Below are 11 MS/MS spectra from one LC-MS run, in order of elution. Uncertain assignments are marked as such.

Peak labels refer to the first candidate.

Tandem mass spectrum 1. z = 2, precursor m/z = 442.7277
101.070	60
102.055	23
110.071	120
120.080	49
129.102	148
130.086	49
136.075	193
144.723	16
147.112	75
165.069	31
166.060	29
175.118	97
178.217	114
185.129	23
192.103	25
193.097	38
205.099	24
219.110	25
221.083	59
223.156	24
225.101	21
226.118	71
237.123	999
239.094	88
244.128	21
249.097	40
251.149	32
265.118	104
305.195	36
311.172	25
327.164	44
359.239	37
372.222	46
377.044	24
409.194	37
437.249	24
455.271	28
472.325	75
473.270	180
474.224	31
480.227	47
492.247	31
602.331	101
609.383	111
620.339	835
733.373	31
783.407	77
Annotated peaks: y1 +K 147.11, y3 +D(-h2o)K 372.22, y4 +T 473.27, y5 +F 620.34, y6 +Y 783.41, b2 +TY 265.12, y1-H2O 129.10, y1-NH3 130.09, y5-H2O 602.33, a2 237.12, internal-D(-h2o)K 226.12, internal-TD(-h2o)K 327.16, Imm-F 120.08, Imm-Y 136.08
Rank 1: TYFTD(-h2o)KK
Match probability: 0.80
Next best: another sequence or form (0.20)

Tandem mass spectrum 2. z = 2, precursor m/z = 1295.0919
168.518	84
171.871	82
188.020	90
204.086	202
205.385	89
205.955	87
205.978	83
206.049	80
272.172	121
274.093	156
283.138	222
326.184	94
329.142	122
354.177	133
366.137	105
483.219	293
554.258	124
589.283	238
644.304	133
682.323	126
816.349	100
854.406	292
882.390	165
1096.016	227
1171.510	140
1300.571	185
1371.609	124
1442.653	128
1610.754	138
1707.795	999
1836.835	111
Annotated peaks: y2 +PR 272.17, y5 +ENE 644.30, y7 +GN(deam) 816.35, y12 1300.57, y13 +A 1371.61, y14 +A 1442.65, y16 +PA 1610.75, y17 +P 1707.80, y17 2+ 854.41, y18 +E 1836.84, b3 +AQE 329.14, b6 +APG 554.26, b7 +Q 682.32, b9 +AE 882.39, internal-PGQ 283.14, internal-APGQ 354.18, internal-PGQAE 483.22
Rank 1: AQEAPGQAEPPAAAEVQGAGN(deam)ENEPR
Match probability: 0.80
Next best: AQEAPGQAEPPAAAEVQGAGNEN(deam)EPR (0.05)
Too few site-determining ions to place the modification firmly.
Protein: Na(+)/H(+) exchange regulatory cofactor NHE-RF1 (NHERF1, O14745)
Location: 113-138

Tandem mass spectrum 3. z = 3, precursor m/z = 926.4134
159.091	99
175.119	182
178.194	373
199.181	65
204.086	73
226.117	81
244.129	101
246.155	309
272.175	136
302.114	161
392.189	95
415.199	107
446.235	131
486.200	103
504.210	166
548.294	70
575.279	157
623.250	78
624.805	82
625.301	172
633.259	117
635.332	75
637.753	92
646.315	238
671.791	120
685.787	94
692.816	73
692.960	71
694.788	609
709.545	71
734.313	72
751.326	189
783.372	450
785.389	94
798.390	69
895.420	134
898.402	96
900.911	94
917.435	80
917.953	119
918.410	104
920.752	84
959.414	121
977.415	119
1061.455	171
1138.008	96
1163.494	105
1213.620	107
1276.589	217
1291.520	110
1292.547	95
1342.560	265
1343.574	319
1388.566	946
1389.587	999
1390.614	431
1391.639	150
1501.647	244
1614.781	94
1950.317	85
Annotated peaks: y1 +R 175.12, y2 +A 246.16, y4 +AE 446.24, y5 +E 575.28, y6 +A 646.32, y7 +H 783.37, y7 2+ 392.19, y8 +D 898.40, y9 +Y 1061.46, y11 +S(fo)D 1291.52, y12 +P 1388.57, y12 2+ 694.79, y13 +L 1501.65, y13 2+ 751.33, y15 2+ +WI 900.91, b4 504.21, b5 +E 633.26, b6 +T 734.31, b8 +KD 977.42, b9 +W 1163.49, b10 +I 1276.59, y11-NH3 2+ 637.75, y12-H2O 2+ 685.79, b4-H2O 486.20, b8-H2O 959.41, precursor-NH3 3+ 920.75, internal-DK 244.13, internal-DW 302.11, internal-DWI 415.20, Imm-W 159.09
Rank 1: MDKEETKDWILPS(fo)DYDHAEAEAR
Match probability: 0.85
Next best: another sequence or form (0.15)
Protein: Calumenin (CALU, O43852)
Location: 249-271
Order taken from the database: M1-E4, K7-D8, S13-D14, A20-E21

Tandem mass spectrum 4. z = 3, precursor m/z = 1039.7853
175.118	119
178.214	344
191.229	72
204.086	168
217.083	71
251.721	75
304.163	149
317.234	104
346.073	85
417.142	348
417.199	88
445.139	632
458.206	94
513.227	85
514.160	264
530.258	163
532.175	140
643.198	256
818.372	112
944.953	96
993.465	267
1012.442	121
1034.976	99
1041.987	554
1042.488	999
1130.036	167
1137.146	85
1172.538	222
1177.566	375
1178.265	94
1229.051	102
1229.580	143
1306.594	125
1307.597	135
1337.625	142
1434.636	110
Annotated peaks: y1 +R 175.12, y2 +E 304.16, y4 +PE 530.26, y6 +C(cam)K 818.37, y9 +PYV 1177.57, y10 +E 1306.59, y15 2+ 944.95, y16 2+ +P 993.47, y17 2+ +P 1041.99, y20 2+ +SSS 1172.54, b3 +C(pyrocam)SD 346.07, b4 +V 445.14, b5 +S 532.18, y4-NH3 513.23, b5-H2O 514.16, b6-H2O 643.20, a4 417.14, internal-SE 217.08, internal-SELS 417.20, y17 2+ isotope 1042.49, y10 isotope 1307.60
Rank 1: C(pyrocam)SDVSELSSSPPGPYHQEPYVC(cam)KPEER
Match probability: 0.70
Next best: another sequence or form (0.30)

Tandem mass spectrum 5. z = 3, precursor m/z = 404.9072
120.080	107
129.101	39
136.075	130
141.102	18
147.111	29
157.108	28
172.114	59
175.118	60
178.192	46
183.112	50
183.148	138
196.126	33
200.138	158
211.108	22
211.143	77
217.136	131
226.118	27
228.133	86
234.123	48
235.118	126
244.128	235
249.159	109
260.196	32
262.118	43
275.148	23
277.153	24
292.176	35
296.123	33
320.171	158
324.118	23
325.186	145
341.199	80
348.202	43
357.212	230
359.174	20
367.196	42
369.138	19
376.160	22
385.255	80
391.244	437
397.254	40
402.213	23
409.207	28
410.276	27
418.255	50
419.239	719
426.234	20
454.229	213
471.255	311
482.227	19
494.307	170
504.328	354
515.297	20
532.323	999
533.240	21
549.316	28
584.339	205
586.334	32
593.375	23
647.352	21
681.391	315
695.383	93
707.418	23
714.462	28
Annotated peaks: y1 +K 147.11, y2 +D(-h2o) 244.13, y3 +I 357.21, y4 +N 471.26, y5 +L 584.34, y6 +P 681.39, y6 2+ 341.20, b2 +RY 320.17, b3 +V 419.24, b4 +L 532.32, y1-H2O 129.10, y2-H2O 226.12, y4-NH3 454.23, b3-NH3 402.21, b4-NH3 515.30, a2 292.18, a3 391.24, a4 504.33, internal-ID(-h2o)-CO 183.11, internal-LP-CO 183.15, internal-LN-CO 200.14, internal-ID(-h2o) 211.11, internal-LP 211.14, internal-LN 228.13, internal-PLN 325.19, Imm-Y 136.08
Rank 1: RYVLPLNID(-h2o)K
Match probability: 0.90
Protein: Retinoid isomerohydrolase (RPE65, Q16518)
Location: 367-376
Order taken from the database: R1-Y2

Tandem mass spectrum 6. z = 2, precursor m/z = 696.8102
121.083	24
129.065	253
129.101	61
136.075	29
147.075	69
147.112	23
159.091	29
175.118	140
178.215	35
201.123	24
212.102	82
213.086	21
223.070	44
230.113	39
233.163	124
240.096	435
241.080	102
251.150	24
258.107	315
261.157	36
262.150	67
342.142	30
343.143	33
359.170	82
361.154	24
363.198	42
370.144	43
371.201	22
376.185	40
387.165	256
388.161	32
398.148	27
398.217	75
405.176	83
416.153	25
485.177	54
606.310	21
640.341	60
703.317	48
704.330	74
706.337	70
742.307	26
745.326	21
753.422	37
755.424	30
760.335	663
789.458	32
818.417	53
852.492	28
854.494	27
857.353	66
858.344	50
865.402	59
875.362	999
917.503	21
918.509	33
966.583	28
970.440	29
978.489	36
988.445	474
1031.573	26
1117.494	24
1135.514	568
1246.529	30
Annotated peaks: y1 +R 175.12, y2 +S 262.15, y3 +T 363.20, y6 +D(-h2o)GW 703.32, y7 +G 760.34, y8 +D 875.36, y9 +L 988.45, y10 +F 1135.51, b2 +EQ 258.11, b3 +F 405.18, y8-H2O 857.35, y9-H2O 970.44, y10-H2O 1117.49, b2-H2O 240.10, b2-NH3 241.08, b3-H2O 387.17, a2 230.11, internal-FL-CO 233.16, internal-FL 261.16, internal-FLD 376.19, internal-GD(-h2o)GW 398.15, Imm-W 159.09
Rank 1: EQFLDGD(-h2o)GWTSR
Match probability: 0.85
Next best: another sequence or form (0.15)
Protein: Calreticulin (CALR, P27797)
Location: 25-36
Order taken from the database: E1-Q2, D7-W9

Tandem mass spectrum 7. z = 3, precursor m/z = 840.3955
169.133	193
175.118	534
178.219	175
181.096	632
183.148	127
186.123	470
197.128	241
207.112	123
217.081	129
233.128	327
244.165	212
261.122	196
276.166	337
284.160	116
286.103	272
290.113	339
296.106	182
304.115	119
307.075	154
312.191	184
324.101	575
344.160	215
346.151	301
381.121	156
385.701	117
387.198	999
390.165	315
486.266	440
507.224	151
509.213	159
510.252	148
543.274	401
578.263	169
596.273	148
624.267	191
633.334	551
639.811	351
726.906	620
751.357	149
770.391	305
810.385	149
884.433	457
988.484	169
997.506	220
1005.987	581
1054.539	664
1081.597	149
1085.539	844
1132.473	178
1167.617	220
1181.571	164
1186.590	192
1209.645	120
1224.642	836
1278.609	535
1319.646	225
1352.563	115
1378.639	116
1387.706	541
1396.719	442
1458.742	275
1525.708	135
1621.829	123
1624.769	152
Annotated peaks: y1 +R 175.12, y3 +PD 387.20, y4 +V 486.27, y5 +F 633.33, y6 +H 770.39, y6 2+ 385.70, y7 +N 884.43, y9 +GL 1054.54, y10 +L 1167.62, y11 +G 1224.64, y12 +Y 1387.71, y13 +A 1458.74, y17 2+ 1005.99, b2 +YC(cam) 324.10, b3 +G 381.12, b4 +K 509.21, b9 1132.47, b11 +YG 1352.56, a2 296.11, internal-VP-CO 169.13, internal-GK 186.12, internal-VP 197.13, internal-PY-CO 233.13, internal-PY 261.12, internal-C(cam)GK 346.15, internal-PYT(fo) 390.17, internal-PYT(fo)YA 624.27
Rank 1: YC(cam)GKPYT(fo)YAYGLGLNHFVPDR
Match probability: 0.85
Next best: another sequence or form (0.15)
Protein: Retinoid isomerohydrolase (RPE65, Q16518)
Location: 426-446
Order taken from the database: Y1-C2, P5-Y8, G13-L14, P19-D20

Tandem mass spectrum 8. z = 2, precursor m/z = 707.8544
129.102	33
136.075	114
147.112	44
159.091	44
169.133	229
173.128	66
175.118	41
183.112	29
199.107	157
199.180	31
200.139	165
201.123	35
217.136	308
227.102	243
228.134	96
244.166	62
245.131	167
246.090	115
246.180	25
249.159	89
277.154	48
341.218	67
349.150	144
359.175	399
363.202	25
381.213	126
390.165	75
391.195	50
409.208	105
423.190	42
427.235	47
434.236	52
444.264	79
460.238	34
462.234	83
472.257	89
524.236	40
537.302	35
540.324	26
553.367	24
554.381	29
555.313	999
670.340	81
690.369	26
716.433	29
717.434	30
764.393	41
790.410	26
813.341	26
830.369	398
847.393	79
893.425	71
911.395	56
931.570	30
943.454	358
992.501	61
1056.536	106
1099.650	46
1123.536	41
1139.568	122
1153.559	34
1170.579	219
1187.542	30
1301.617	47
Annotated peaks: y1 +K 147.11, y5 555.31, y6 +D 670.34, y7 +C(cam) 830.37, y8 +I 943.45, y9 +L 1056.54, y10 +N 1170.58, y11 +M 1301.62, b2 +IM 245.13, b3 +N 359.18, b4 +L 472.26, y1-H2O 129.10, y5-H2O 537.30, y7-NH3 813.34, y10-NH3 1153.56, a2 217.14, a4 444.26, internal-NL-CO 200.14, internal-NL 228.13, internal-MN 246.09, internal-NLI 341.22, internal-PD(-h2o)LT 409.21, internal-DPD(-h2o)L 423.19
Rank 1: IMNLIC(cam)DPD(-h2o)LTK
Match probability: 0.65
Next best: IMNLIC(cam)DPDLT(-h2o)K (0.25); another sequence or form (0.10)
Too few site-determining ions to place the modification firmly.
Protein: Retinol dehydrogenase 5 (RDH5, Q92781)
Location: 252-263

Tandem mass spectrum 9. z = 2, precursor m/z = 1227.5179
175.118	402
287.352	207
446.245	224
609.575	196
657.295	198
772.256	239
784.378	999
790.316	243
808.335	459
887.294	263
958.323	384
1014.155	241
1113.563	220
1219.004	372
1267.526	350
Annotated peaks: y1 +R 175.12, y3 +RD 446.25, y6 +SC(cam)D 808.34, y13 2+ 784.38, b6 772.26, b7 +D 887.29, b8 +A 958.32, y6-H2O 790.32, y10-NH3 1267.53, precursor-NH3 2+ 1219.00
Rank 1: C(cam)YYSN(-nh3)TDAVIYVVDSC(cam)DRDR
Match probability: 0.35
Next best: another sequence or form (0.65)

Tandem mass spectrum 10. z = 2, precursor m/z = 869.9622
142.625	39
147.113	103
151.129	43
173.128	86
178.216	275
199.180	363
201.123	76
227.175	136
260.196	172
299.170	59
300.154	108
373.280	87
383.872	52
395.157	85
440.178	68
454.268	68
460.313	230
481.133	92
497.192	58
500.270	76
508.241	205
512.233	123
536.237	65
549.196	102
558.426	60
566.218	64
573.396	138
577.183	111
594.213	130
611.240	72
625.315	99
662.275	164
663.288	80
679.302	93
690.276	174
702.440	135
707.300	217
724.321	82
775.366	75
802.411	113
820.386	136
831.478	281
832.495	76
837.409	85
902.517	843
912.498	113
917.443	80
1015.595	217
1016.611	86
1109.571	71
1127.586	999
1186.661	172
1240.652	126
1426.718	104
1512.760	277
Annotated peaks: y1 +K 147.11, y2 +L 260.20, y3 +I 373.28, y4 +S 460.31, y5 +L 573.40, y6 +E 702.44, y7 +E 831.48, y8 +A 902.52, y9 +I 1015.60, y11 +GN 1186.66, y14 +D(-h2o)DN 1512.76, b2 +LL 227.18, b7 724.32, b8 +I 837.41, b5-NH3 536.24, b7-NH3 707.30, b8-NH3 820.39, a2 199.18, internal-LS-CO 173.13, internal-LS 201.12, internal-NIA 299.17, internal-LD(-h2o)DN 440.18
Rank 1: LLD(-h2o)DNGNIAEELSILK
Match probability: 0.45
Next best: LLDD(-h2o)NGNIAEELSILK (0.45)
Too few site-determining ions to place the modification firmly.
Protein: Selenoprotein F (SELENOF, O60613)
Location: 133-148

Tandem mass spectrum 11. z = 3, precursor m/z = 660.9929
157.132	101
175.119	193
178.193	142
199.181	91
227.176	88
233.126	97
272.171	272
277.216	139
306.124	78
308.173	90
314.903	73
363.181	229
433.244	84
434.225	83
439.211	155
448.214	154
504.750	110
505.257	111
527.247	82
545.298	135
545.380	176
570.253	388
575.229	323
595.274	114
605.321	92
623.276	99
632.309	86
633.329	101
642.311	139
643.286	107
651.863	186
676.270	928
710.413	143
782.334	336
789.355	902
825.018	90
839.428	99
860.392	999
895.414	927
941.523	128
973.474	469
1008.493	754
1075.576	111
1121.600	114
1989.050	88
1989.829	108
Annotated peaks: y1 +R 175.12, y3 +MG 363.18, y5 +DD(-h2o) 575.23, y6 +T 676.27, y7 +L 789.36, y8 +A 860.39, y9 +L 973.47, b3 +VAH 308.17, b4 +M 439.21, b5 +M 570.25, b7 +PD 782.33, b8 +I 895.41, b8 2+ 448.21, b9 +L 1008.49, b9 2+ 504.75, b10 +L 1121.60, internal-IL-CO 199.18, internal-IL 227.18, b9 2+ isotope 505.26
Rank 1: VAHMMPDILLALTDD(-h2o)MGR
Match probability: 0.45
Next best: VAHMMPDILLALTD(-h2o)DMGR (0.45)
Too few site-determining ions to place the modification firmly.
Protein: Lecithin retinol acyltransferase (LRAT, O95237)
Location: 70-87

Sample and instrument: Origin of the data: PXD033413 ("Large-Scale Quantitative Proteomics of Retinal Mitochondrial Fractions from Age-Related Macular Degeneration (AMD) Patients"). Sample from Homo sapiens. Sample details: material: retinal pigment epithelium, organelle-enriched fraction; clinical group: no AMD (Minnesota Grading System stage 1). The proteins had been digested by trypsin. Spectra from Orbitrap Fusion Lumos.